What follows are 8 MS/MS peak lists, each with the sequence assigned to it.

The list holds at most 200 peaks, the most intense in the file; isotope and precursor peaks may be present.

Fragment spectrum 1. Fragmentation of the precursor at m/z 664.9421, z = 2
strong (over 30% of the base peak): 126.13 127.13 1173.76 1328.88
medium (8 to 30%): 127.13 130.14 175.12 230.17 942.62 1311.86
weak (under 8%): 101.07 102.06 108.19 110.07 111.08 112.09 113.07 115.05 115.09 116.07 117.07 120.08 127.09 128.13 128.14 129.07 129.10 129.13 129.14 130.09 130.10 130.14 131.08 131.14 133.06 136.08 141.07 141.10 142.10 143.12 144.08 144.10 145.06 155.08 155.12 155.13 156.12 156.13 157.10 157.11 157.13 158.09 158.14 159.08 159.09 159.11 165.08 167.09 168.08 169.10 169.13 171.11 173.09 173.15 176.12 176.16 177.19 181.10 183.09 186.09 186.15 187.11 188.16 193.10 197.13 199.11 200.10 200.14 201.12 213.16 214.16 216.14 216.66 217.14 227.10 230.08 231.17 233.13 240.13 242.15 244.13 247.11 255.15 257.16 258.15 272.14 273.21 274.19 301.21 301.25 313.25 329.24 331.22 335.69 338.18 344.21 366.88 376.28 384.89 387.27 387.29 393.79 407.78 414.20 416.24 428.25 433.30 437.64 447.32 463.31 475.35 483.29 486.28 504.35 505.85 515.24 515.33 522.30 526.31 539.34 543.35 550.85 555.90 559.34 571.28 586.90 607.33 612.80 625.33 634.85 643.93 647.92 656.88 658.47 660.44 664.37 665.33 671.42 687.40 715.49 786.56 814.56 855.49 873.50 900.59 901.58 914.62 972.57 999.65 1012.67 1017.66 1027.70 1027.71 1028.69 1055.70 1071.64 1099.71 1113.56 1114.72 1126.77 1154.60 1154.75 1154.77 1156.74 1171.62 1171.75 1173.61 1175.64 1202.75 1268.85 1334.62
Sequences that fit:
1. (+229.16)-AK(+229.16)GVQIVR 98%
Fragment ions: 101.07 [imm. Q] | 112.09 [imm. R-NH3] | 126.13 [reporter ion] | 127.13 [reporter ion] | 127.13 [reporter ion] | 128.13 [reporter ion] | 128.14 [reporter ion] | 129.13 [reporter ion] | 129.14 [reporter ion] | 130.14 [reporter ion] | 130.14 [reporter ion] | 131.14 [reporter ion] | 157.11 [y1-H2O] | 158.09 [y1-NH3] | 175.12 [y1] | 176.12 [y1 13C] | 230.17 [intact tag] | 231.17 [intact tag 13C] | 257.16 [y2-NH3] | 273.21 [a1] | 274.19 [y2] | 301.21 [b1] | 387.27 [y3] | 407.78 [b4(2+)] | 515.33 [y4] | 658.47 [b2] | 671.42 [y6] | 715.49 [b3] | 786.56 [a4] | 814.56 [b4] | 914.62 [a5] | 942.62 [b5] | 1027.71 [a6] | 1028.69 [y7] | 1055.70 [b6] | 1126.77 [a7] | 1154.77 [b7] | 1328.88 [p]

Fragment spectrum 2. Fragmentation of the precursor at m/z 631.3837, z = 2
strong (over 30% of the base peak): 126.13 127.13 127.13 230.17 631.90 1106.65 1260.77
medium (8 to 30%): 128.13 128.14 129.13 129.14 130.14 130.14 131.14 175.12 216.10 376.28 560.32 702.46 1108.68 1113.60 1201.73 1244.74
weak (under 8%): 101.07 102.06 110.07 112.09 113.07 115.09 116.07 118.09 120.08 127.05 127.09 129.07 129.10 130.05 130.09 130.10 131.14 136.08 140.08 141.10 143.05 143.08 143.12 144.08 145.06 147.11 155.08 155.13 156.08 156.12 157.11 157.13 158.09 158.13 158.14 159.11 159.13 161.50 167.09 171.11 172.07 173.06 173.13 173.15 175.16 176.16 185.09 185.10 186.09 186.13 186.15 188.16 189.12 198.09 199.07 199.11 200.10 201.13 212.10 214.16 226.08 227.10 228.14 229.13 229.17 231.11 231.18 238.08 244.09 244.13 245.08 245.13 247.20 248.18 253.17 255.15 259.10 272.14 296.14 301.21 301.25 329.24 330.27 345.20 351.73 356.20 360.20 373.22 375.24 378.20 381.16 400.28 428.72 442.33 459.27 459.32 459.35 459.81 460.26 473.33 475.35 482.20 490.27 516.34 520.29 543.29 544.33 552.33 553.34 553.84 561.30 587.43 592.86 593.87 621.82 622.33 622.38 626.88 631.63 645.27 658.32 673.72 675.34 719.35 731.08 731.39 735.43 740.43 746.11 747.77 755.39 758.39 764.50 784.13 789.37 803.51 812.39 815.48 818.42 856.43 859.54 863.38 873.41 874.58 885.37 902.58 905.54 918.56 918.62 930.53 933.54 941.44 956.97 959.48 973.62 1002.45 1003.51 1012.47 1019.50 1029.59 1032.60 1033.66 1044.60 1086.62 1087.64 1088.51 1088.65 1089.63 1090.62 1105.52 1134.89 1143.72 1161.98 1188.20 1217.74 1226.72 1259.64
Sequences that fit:
1. (+229.16)-K(+229.16)DTVANR 99%
Fragment ions: 112.09 [imm. R-NH3] | 126.13 [reporter ion] | 127.13 [reporter ion] | 127.13 [reporter ion] | 128.13 [reporter ion] | 128.14 [reporter ion] | 129.13 [reporter ion] | 129.14 [reporter ion] | 130.14 [reporter ion] | 130.14 [reporter ion] | 131.14 [reporter ion] | 131.14 [reporter ion] | 157.11 [y1-H2O] | 158.09 [y1-NH3] | 175.12 [y1] | 230.17 [intact tag] | 231.18 [intact tag 13C] | 272.14 [y2-NH3] | 360.20 [y3] | 459.27 [y4] | 543.29 [y5-NH3] | 544.33 [b6(2+)] | 560.32 [y5] | 587.43 [b1] | 622.38 [p-H2O(2+)] | 658.32 [y6-NH3] | 675.34 [y6] | 702.46 [b2] | 803.51 [b3] | 874.58 [a4] | 902.58 [b4] | 973.62 [b5]

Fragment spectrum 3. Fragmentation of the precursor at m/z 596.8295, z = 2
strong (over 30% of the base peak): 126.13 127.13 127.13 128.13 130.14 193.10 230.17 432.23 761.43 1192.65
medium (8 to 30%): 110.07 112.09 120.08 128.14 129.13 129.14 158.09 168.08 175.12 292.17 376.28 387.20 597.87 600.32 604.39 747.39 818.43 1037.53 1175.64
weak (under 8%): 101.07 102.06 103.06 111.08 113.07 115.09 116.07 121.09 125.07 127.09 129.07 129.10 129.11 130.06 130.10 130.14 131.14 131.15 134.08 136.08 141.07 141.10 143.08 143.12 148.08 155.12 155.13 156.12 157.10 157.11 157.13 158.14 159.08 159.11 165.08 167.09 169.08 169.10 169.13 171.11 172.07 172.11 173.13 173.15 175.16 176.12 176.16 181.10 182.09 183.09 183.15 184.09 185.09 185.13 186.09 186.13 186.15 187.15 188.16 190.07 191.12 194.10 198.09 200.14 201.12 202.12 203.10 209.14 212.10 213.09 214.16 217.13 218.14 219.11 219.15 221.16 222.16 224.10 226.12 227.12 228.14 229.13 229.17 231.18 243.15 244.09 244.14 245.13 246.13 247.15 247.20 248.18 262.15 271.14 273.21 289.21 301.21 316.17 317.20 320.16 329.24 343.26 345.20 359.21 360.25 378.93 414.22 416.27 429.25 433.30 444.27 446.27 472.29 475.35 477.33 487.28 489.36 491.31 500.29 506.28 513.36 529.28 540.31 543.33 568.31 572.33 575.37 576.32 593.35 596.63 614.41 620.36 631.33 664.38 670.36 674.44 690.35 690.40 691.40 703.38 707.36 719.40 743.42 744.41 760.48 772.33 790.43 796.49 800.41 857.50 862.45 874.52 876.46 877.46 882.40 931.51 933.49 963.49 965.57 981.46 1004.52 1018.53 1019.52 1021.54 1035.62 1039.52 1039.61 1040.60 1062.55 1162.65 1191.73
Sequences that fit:
1. (+229.16)-SDPAFAISR 99%
Fragment ions: 112.09 [imm. R-NH3] | 120.08 [imm. F] | 121.09 [imm. F 13C] | 126.13 [reporter ion] | 127.13 [reporter ion] | 127.13 [reporter ion] | 128.13 [reporter ion] | 128.14 [reporter ion] | 129.11 [imm. R] | 129.13 [reporter ion] | 129.14 [reporter ion] | 130.14 [reporter ion] | 130.14 [reporter ion] | 131.14 [reporter ion] | 131.15 [reporter ion] | 157.11 [y1-H2O] | 158.09 [y1-NH3] | 175.12 [y1] | 176.12 [y1 13C] | 230.17 [intact tag] | 231.18 [intact tag 13C] | 244.14 [y2-H2O] | 245.13 [y2-NH3] | 246.13 [y2-NH3 13C] | 262.15 [y2] | 289.21 [a1] | 316.17 [PAF internal] | 317.20 [b1] | 387.20 [PAFA internal] | 414.22 [b2-H2O] | 429.25 [y4-NH3] | 432.23 [b2] | 446.27 [y4] | 500.29 [PAFAI internal] | 529.28 [b3] | 572.33 [a4] | 576.32 [y5-NH3] | 593.35 [y5] | 600.32 [b4] | 664.38 [y6] | 719.40 [a5] | 743.42 [y7-H2O] | 744.41 [y7-NH3] | 747.39 [b5] | 761.43 [y7] | 790.43 [a6] | 800.41 [b6-H2O] | 818.43 [b6] | 876.46 [y8] | 931.51 [b7] | 1192.65 [p]

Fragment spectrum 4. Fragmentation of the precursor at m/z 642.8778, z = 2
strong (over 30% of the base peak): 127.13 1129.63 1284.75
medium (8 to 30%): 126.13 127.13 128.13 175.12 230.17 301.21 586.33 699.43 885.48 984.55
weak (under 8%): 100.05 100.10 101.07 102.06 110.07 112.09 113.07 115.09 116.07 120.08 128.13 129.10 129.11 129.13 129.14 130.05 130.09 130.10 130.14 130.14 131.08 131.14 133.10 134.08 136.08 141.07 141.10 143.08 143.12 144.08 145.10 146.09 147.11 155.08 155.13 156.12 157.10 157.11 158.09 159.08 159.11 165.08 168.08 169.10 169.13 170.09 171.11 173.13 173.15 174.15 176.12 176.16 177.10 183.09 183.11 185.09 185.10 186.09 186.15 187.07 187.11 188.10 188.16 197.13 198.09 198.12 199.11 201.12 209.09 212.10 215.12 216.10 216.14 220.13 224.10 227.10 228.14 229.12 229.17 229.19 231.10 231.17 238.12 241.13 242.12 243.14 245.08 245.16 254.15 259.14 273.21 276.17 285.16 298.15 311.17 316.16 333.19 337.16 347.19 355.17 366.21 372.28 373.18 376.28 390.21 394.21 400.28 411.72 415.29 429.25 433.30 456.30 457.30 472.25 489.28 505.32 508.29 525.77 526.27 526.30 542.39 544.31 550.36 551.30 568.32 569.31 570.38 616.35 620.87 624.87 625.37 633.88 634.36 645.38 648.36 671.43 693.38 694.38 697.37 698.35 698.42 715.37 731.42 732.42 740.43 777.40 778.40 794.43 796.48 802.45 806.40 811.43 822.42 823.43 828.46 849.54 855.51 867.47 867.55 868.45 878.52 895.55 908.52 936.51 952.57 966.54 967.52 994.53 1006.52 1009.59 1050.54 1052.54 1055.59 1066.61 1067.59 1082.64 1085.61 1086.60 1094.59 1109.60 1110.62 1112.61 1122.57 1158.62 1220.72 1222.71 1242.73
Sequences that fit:
1. (+229.16)-AVGIEPVGGTR 99%
Fragment ions: 102.06 [imm. E] | 112.09 [imm. R-NH3] | 126.13 [reporter ion] | 127.13 [reporter ion] | 127.13 [reporter ion] | 128.13 [reporter ion] | 128.13 [reporter ion] | 129.11 [imm. R] | 129.13 [reporter ion] | 129.14 [reporter ion] | 130.14 [reporter ion] | 130.14 [reporter ion] | 131.14 [reporter ion] | 157.11 [y1-H2O] | 158.09 [y1-NH3] | 175.12 [y1] | 176.12 [y1 13C] | 198.09 [GGT-H2O internal] | 216.10 [GGT internal] | 230.17 [intact tag] | 231.17 [intact tag 13C] | 254.15 [PVG internal] | 259.14 [y2-NH3] | 273.21 [a1] | 276.17 [y2] | 285.16 [y6-NH3(2+)] | 301.21 [b1] | 311.17 [PVGG internal] | 316.16 [y3-NH3] | 333.19 [y3] | 372.28 [a2] | 373.18 [y4-NH3] | 390.21 [y4] | 400.28 [b2] | 457.30 [b3] | 472.25 [y5-NH3] | 489.28 [y5] | 542.39 [a4] | 568.32 [y6-H2O] | 569.31 [y6-NH3] | 570.38 [b4] | 586.33 [y6] | 633.88 [p-H2O(2+)] | 634.36 [p-NH3(2+)] | 671.43 [a5] | 697.37 [y7-H2O] | 698.35 [y7-NH3] | 699.43 [b5] | 715.37 [y7] | 796.48 [b6] | 811.43 [y8-NH3] | 828.46 [y8] | 867.47 [y9-H2O] | 867.55 [a7] | 868.45 [y9-NH3] | 885.48 [y9] | 895.55 [b7] | 952.57 [b8] | 966.54 [y10-H2O] | 967.52 [y10-NH3] | 984.55 [y10] | 1009.59 [b9] | 1284.75 [p]

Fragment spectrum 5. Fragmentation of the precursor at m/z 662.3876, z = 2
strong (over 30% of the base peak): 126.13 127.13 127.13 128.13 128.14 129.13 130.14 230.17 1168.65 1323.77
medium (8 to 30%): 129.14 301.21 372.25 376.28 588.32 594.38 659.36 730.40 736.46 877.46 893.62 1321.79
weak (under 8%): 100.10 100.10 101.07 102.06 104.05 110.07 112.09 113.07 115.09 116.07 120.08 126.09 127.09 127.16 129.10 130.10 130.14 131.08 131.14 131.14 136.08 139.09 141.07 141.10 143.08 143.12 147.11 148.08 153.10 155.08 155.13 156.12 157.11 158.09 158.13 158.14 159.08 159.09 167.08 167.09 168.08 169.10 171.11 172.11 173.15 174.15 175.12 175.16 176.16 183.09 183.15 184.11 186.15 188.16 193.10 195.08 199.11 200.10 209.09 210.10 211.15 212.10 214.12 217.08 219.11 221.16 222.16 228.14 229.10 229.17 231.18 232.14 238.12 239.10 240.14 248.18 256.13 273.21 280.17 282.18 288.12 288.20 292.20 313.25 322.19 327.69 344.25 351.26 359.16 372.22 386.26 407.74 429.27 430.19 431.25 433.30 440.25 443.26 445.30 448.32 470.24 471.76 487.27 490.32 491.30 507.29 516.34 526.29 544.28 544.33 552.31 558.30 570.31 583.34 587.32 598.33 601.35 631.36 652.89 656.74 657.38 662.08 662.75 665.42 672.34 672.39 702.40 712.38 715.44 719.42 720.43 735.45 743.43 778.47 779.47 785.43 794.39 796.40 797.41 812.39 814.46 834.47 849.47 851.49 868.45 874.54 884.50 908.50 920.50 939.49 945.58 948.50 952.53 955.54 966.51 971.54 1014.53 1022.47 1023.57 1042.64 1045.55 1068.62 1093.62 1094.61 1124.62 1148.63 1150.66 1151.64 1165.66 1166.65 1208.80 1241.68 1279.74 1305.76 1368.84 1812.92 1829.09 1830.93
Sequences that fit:
1. (+229.16)-AATDAAFAK(+229.16) 99%
Fragment ions: 120.08 [imm. F] | 126.13 [reporter ion] | 127.13 [reporter ion] | 127.13 [reporter ion] | 128.13 [reporter ion] | 128.14 [reporter ion] | 129.13 [reporter ion] | 129.14 [reporter ion] | 130.14 [reporter ion] | 130.14 [reporter ion] | 131.14 [reporter ion] | 131.14 [reporter ion] | 230.17 [intact tag] | 231.18 [intact tag 13C] | 273.21 [a1] | 288.12 [ATD internal] | 301.21 [b1] | 344.25 [a2] | 359.16 [ATDA internal] | 372.25 [b2] | 376.28 [y1] | 445.30 [a3] | 570.31 [b4-H2O] | 588.32 [b4] | 594.38 [y3] | 631.36 [a5] | 659.36 [b5] | 665.42 [y4] | 702.40 [a6] | 712.38 [b6-H2O] | 730.40 [b6] | 736.46 [y5] | 834.47 [y6-NH3] | 849.47 [a7] | 851.49 [y6] | 877.46 [b7] | 920.50 [a8] | 948.50 [b8] | 952.53 [y7] | 1023.57 [y8] | 1323.77 [p]

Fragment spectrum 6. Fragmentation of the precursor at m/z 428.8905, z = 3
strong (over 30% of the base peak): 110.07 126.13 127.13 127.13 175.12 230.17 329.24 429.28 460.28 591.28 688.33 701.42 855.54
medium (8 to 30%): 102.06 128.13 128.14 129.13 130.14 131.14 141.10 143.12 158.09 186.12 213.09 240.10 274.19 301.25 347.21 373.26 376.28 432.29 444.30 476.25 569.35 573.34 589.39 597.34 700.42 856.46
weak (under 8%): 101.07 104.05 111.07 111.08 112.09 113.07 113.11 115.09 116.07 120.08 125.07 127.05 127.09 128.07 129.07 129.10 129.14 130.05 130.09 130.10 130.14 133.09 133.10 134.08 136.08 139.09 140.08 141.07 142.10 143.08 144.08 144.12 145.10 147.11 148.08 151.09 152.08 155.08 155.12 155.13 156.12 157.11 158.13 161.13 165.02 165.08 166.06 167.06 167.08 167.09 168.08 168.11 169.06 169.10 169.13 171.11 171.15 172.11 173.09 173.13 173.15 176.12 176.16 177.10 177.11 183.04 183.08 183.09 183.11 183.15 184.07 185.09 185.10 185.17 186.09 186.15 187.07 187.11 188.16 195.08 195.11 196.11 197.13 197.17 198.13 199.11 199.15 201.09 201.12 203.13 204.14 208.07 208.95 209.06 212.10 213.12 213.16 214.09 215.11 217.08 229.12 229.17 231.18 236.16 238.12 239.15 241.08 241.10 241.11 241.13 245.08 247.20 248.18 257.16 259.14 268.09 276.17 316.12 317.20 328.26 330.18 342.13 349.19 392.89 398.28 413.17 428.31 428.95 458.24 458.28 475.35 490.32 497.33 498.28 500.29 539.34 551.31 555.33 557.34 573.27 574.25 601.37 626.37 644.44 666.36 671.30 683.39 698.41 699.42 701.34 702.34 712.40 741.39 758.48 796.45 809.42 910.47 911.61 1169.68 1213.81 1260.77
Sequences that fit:
1. (+229.16)-VMHPDEATR 99%
Fragment ions: 102.06 [imm. E] | 104.05 [imm. M] | 110.07 [imm. H] | 111.08 [imm. H 13C] | 112.09 [imm. R-NH3] | 126.13 [reporter ion] | 127.13 [reporter ion] | 127.13 [reporter ion] | 128.13 [reporter ion] | 128.14 [reporter ion] | 129.13 [reporter ion] | 129.14 [reporter ion] | 130.14 [reporter ion] | 130.14 [reporter ion] | 131.14 [reporter ion] | 145.10 [AT-CO internal] | 155.08 [AT-H2O internal] | 157.11 [y1-H2O] | 158.09 [y1-NH3] | 173.09 [AT internal] | 175.12 [y1] | 176.12 [y1 13C] | 183.08 [EA-H2O internal] | 185.09 [PD-CO internal] | 201.09 [EA internal] | 213.09 [PD internal] | 214.09 [PD internal 13C] | 217.08 [DE-CO internal] | 230.17 [intact tag] | 231.18 [intact tag 13C] | 245.08 [DE internal] | 259.14 [y2-NH3] | 276.17 [y2] | 301.25 [a1] | 316.12 [DEA internal] | 329.24 [b1] | 330.18 [y3-NH3] | 342.13 [PDE internal] | 347.21 [y3] | 413.17 [PDEA internal] | 432.29 [a2] | 458.24 [y4-H2O] | 460.28 [b2] | 476.25 [y4] | 569.35 [a3] | 573.27 [y5-H2O] | 574.25 [y5-NH3] | 591.28 [y5] | 597.34 [b3] | 671.30 [y6-NH3] | 688.33 [y6] | 809.42 [b5]

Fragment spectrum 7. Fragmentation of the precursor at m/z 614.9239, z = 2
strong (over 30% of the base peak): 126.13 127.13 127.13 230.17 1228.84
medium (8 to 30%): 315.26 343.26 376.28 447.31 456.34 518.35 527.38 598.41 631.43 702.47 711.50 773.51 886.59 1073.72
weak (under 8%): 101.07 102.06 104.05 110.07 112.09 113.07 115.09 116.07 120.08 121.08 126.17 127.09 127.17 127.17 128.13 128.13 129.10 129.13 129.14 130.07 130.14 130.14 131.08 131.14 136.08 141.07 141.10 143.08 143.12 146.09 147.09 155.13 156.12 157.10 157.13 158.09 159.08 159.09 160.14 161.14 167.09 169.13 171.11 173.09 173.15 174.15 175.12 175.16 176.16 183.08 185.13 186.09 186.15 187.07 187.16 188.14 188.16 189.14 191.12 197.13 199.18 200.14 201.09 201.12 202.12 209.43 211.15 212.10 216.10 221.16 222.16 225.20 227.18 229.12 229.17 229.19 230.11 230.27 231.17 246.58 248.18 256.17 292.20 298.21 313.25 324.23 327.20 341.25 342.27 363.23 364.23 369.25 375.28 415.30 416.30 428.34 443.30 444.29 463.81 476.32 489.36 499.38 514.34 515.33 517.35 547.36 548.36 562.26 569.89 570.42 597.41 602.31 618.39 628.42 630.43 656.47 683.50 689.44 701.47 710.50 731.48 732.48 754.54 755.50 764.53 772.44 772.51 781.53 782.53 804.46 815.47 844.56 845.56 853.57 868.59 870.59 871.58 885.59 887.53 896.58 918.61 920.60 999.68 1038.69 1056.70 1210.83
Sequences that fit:
1. (+229.16)-LLAALAAK(+229.16) 99%
Fragment ions: 115.09 [AA-CO internal] | 126.13 [reporter ion] | 127.13 [reporter ion] | 127.13 [reporter ion] | 128.13 [reporter ion] | 128.13 [reporter ion] | 129.13 [reporter ion] | 129.14 [reporter ion] | 130.14 [reporter ion] | 130.14 [reporter ion] | 131.14 [reporter ion] | 143.08 [AA internal] | 157.13 [LA-CO internal] | 185.13 [LA internal] | 230.17 [intact tag] | 231.17 [intact tag 13C] | 256.17 [LAA internal] | 315.26 [a1] | 327.20 [AALA internal] | 343.26 [b1] | 369.25 [LAAL internal] | 376.28 [y1] | 428.34 [a2] | 447.31 [y2] | 456.34 [b2] | 499.38 [a3] | 518.35 [y3] | 527.38 [b3] | 570.42 [a4] | 598.41 [b4] | 631.43 [y4] | 683.50 [a5] | 702.47 [y5] | 711.50 [b5] | 754.54 [a6] | 764.53 [b6-H2O] | 773.51 [y6] | 782.53 [b6] | 853.57 [b7] | 886.59 [y7] | 1228.84 [p]

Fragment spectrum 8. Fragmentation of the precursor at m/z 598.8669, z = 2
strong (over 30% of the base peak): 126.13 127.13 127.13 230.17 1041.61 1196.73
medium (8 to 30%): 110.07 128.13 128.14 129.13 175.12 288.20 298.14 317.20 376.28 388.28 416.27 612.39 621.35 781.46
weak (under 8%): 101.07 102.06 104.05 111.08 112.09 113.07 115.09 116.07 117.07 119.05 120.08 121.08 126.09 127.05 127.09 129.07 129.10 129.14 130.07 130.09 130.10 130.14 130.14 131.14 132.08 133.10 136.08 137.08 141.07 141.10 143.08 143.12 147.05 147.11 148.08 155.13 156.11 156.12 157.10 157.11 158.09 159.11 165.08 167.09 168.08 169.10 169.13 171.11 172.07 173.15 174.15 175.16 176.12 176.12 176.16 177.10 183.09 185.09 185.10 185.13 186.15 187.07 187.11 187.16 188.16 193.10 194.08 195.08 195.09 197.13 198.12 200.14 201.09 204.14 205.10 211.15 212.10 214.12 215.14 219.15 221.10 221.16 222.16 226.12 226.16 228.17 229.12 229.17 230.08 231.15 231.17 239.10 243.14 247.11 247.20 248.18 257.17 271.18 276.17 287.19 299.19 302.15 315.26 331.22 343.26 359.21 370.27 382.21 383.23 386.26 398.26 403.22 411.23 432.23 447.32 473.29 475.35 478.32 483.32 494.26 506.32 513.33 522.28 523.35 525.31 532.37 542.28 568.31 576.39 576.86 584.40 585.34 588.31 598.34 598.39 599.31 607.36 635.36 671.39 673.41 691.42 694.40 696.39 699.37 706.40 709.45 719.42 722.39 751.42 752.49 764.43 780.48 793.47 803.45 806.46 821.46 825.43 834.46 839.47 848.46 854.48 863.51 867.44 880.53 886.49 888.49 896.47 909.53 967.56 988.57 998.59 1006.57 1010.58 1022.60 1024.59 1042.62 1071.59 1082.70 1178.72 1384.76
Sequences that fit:
1. (+229.16)-SVPVPAEIR 90%
Fragment ions: 102.06 [imm. E] | 112.09 [imm. R-NH3] | 126.13 [reporter ion] | 127.13 [reporter ion] | 127.13 [reporter ion] | 128.13 [reporter ion] | 128.14 [reporter ion] | 129.13 [reporter ion] | 129.14 [reporter ion] | 130.14 [reporter ion] | 130.14 [reporter ion] | 131.14 [reporter ion] | 157.11 [y1-H2O] | 158.09 [y1-NH3] | 175.12 [y1] | 176.12 [y1 13C] | 230.17 [intact tag] | 231.17 [intact tag 13C] | 271.18 [y2-NH3] | 288.20 [y2] | 298.14 [PAE internal] | 317.20 [b1] | 388.28 [a2] | 398.26 [b2-H2O] | 411.23 [PAEI internal] | 416.27 [b2] | 494.26 [PVPAE internal] | 513.33 [b3] | 568.31 [y5-NH3] | 584.40 [a4] | 585.34 [y5] | 612.39 [b4] | 709.45 [b5] | 752.49 [a6] | 764.43 [y7-NH3] | 780.48 [b6] | 781.46 [y7] | 863.51 [y8-NH3] | 880.53 [y8] | 909.53 [b7] | 1022.60 [b8] | 1196.73 [p]

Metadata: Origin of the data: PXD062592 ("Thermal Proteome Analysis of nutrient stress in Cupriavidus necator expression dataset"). Sample origin: Cupriavidus necator H16. The sample was digested using trypsin. Data were collected on Q Exactive. Processing: isotope clusters collapsed and converted to charge 1; other peaks left as measured.